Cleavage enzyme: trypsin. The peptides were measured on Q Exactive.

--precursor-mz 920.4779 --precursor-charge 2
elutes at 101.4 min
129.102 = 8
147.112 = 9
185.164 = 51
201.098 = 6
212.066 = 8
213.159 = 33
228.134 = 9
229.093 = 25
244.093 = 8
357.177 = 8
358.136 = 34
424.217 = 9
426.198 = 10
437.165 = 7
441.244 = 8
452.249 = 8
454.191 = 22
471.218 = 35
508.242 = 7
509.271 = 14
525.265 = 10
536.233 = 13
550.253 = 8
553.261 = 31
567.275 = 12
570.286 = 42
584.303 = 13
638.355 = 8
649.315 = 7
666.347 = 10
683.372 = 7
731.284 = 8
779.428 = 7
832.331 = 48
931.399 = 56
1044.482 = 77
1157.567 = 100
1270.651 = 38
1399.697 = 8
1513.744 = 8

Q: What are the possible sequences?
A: {"VLNNEIILVTC[Cysteinyl]GSAFK": "probable, 90%"}

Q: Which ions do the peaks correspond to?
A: y10 (1157.57) | y9 (1044.48) | y8 (931.40) | a2 (185.16) | y7 (832.33) | b5 (570.29) | y11 (1270.65) | int(LNNE) (471.22) | int(NNE) (358.14) | b2 (213.16) | b5-NH3 (553.26) | int(NN) (229.09) | y5 (509.27) | b6-NH3 (666.35) | y1 (147.11) | int(LN) (228.13) | b4-NH3 (424.22) | y12 (1399.70) | y4 (452.25) | y13 (1513.74) | y6 (731.28) | int(NEI) (357.18) | y1-H2O (129.10) | int(NE) (244.09) | b4 (441.24) | b6 (683.37) | b7-NH3 (779.43) | int(NN-CO) (201.10)

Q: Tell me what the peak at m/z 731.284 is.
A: Identity of m/z 731.284: y6 - the last 6 residues (CGSAFK), charge 1+.

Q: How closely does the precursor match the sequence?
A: Error in ppm: +7.7 (calculated m/z 920.4708).